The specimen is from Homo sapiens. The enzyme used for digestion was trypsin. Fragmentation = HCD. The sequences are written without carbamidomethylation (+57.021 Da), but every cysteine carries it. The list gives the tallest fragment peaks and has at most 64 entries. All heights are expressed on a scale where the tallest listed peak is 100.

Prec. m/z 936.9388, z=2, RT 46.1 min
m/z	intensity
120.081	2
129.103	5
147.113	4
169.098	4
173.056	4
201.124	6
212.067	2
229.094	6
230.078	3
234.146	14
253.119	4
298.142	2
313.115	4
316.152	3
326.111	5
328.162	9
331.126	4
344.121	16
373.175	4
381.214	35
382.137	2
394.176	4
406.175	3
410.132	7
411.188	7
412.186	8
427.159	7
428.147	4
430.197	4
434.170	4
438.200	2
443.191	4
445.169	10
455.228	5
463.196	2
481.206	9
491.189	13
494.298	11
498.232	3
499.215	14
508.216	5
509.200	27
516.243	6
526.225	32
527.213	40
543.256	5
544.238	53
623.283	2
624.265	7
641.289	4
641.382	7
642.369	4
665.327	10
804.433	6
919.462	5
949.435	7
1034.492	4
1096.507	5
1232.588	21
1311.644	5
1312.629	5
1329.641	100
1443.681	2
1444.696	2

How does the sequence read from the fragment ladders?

From precursor m/z 936.9388 and charge 2+, the neutral mass comes to 1871.863 Da.

Series: y; read from: C-terminus; start: water plus a proton (19.018):
y1 147.113: +128.095 = K
y2 234.146: +87.033 = S
y3 381.214: +147.068 = F
y4 494.298: +113.084 = L/I
y6 804.433: +310.135 = a gap consistent with F + Y
y7 919.462: +115.029 = D
y8 1034.492: +115.030 = D
y10 1232.588: +198.096 = a gap consistent with P + T
y11 1329.641: +97.053 = P
y12 1443.681: +114.040 = N
Gap between the last y ion and the whole peptide (MH+): 429.19 = an unassigned stretch

Here is the b series, read from the N-terminus and starting from a proton (1.007):
b2 201.124: +200.117 = a gap consistent with L/I + S, or T + V
b3 316.152: +115.028 = tentatively D
b4 373.175: +57.023 = G
b5 430.197: +57.022 = G
b6 544.238: +114.041 = N
b7 641.289: +97.051 = P

These singly charged ions give only part of the sequence: <gap 200.117><gap 115.028>GGNP<gap 198.096>DD<gap 310.135>LFSK. Read L as L or I.

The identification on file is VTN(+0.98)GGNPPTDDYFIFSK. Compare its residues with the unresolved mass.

Gap 200.117 -> VT (200.116)
Gap 115.028 -> N(+0.98) (115.027)
Gap 198.096 -> PT (198.100)
Gap 310.135 -> YF (310.132)
Peptide mass: 1871.858 Da (calculated).

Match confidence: 0.99
What each peak is:
imm(F) 120.081
y1-H2O 129.103
y1 147.113
int(N(+0.98)G) 173.056
b2 201.124
int(GGN) 229.094
int(N(+0.98)GG) 230.078
y2 234.146
b3-H2O 298.142
b3 316.152
int(TN(+0.98)GG) 331.126
int(N(+0.98)GGN) 344.121
b4 373.175
y3 381.214
int(PPTD) 411.188
b5-H2O 412.186
b5 430.197
y4 494.298
a6 516.243
b6-H2O 526.225
b6-NH3 527.213
b6 544.238
b7-H2O 623.283
b7-NH3 624.265
b7 641.289
y11++ 665.327
y6 804.433
y7 919.462
y8 1034.492
y10 1232.588
y11-H2O 1311.644
y11-NH3 1312.629
y11 1329.641
y12 1443.681
y12 isotope 1444.696